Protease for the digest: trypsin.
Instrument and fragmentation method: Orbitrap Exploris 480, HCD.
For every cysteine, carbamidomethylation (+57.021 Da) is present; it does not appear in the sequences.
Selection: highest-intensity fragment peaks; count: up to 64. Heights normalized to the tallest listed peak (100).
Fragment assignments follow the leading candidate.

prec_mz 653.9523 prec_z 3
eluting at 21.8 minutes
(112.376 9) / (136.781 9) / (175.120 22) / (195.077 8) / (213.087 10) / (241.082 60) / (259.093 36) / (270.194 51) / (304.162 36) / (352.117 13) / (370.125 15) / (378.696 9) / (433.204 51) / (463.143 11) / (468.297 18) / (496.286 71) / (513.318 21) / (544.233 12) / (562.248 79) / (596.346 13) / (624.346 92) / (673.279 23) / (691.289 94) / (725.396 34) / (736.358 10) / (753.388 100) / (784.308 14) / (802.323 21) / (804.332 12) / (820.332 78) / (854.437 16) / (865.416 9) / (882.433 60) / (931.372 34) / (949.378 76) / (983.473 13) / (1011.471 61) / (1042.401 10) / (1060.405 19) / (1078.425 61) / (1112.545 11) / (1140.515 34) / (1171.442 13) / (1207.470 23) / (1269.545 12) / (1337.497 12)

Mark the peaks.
{"175.120": "y1", "241.082": "internal EE-H2O", "259.093": "internal EE", "270.194": "b2", "304.162": "y2", "433.204": "y3", "496.286": "b4", "544.233": "y4-H2O", "562.248": "y4", "624.346": "b5", "673.279": "y5-H2O", "691.289": "y5", "725.396": "a6", "736.358": "b6-NH3", "753.388": "b6", "802.323": "y6-H2O", "820.332": "y6", "854.437": "a7", "865.416": "b7-NH3", "882.433": "b7", "931.372": "y7-H2O", "949.378": "y7", "983.473": "a8", "1011.471": "b8", "1060.405": "y8-H2O", "1078.425": "y8", "1140.515": "b9", "1207.470": "y9", "1269.545": "b10"}

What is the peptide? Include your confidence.
1) RLPEQEEEEEEEEER | 0.99